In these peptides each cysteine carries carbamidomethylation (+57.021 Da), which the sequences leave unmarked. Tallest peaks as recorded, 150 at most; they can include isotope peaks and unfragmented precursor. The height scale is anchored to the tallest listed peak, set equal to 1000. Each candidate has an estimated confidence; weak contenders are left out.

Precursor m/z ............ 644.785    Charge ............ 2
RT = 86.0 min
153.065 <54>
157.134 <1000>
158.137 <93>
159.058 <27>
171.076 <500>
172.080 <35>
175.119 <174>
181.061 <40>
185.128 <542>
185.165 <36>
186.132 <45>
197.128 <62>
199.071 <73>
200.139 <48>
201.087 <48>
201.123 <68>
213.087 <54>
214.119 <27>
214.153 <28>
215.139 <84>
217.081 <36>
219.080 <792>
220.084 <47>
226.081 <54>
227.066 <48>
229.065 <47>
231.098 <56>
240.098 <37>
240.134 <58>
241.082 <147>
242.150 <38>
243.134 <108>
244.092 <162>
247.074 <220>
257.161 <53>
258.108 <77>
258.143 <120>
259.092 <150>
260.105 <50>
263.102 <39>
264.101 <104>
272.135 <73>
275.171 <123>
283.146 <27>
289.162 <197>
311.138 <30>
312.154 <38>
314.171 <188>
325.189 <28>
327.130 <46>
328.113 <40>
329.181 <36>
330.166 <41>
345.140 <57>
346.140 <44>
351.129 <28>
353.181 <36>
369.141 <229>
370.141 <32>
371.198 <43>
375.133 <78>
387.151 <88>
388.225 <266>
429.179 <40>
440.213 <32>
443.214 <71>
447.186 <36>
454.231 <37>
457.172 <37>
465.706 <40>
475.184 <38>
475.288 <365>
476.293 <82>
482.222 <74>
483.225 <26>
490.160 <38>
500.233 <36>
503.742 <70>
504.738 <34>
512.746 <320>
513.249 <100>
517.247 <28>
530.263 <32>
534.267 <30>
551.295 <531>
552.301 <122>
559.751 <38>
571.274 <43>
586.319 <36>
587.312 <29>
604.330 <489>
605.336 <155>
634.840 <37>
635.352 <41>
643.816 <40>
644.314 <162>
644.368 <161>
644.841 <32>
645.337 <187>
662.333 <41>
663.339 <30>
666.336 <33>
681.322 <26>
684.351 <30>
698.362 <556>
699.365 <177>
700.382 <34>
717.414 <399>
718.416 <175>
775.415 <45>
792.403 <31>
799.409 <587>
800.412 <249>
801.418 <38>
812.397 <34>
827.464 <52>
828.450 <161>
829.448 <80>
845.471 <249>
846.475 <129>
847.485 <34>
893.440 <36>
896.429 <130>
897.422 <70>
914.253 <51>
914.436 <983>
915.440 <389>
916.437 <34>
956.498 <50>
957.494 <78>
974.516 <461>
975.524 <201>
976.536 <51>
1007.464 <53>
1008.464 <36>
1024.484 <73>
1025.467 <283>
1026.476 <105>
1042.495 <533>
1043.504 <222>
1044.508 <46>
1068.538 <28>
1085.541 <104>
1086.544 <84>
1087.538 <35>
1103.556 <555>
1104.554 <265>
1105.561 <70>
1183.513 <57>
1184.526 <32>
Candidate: DMQDTFYVNR (confidence 99%)
PTMs: none | Cleavages seen: 7 of 9 | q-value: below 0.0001 | Protein match: Phenylalanine--tRNA ligase alpha subunit (pheS, O67087) | Location: 152-161 | Organism: Aquifex aeolicus | Stretches of unproven order: D1-M2, Y7-V8
Explained peaks: 175.119 = y1; 219.080 = a2; 220.084 = a2 13C; 229.065 = b2-H2O; 247.074 = b2; 272.135 = y2-NH3; 289.162 = y2; 327.130 = int. QDT-H2O; 345.140 = int. QDT; 375.133 = b3; 490.160 = b4; 512.746 = y8-H2O^2+; 513.249 = y8-H2O^2+ 13C; 534.267 = y4-NH3; 551.295 = y4; 552.301 = y4 13C; 698.362 = y5; 699.365 = y5 13C; 799.409 = y6; 800.412 = y6 13C; 801.418 = y6 13C2; 896.429 = y7-H2O; 914.436 = y7; 915.440 = y7 13C; 916.437 = y7 13C2; 1024.484 = y8-H2O; 1025.467 = y8-NH3; 1026.476 = y8-NH3 13C; 1042.495 = y8; 1043.504 = y8 13C; 1044.508 = y8 13C2
Another precursor seems to contribute: ALEEQIESLQK [z=2] - 185.128 = b2; 275.171 = y2; 314.171 = b3; 443.214 = b4; 475.288 = y4; 571.274 = b5; 604.330 = y5; 684.351 = b6; 717.414 = y6; 845.471 = y7; 974.516 = y8; 1103.556 = y9

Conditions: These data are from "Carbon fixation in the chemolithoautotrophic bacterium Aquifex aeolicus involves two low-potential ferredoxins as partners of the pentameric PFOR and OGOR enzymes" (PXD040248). Origin (species): Aquifex aeolicus. The sample: strain: VF5; material: cells; medium: SME mineral medium with thiosulfate under H2/CO2; time: late exponential phase; extract: total protein extract (5% SDS), S-Trap digestion. Digestion was done with trypsin. Instrument used: Q Exactive. Fragmentation used: HCD.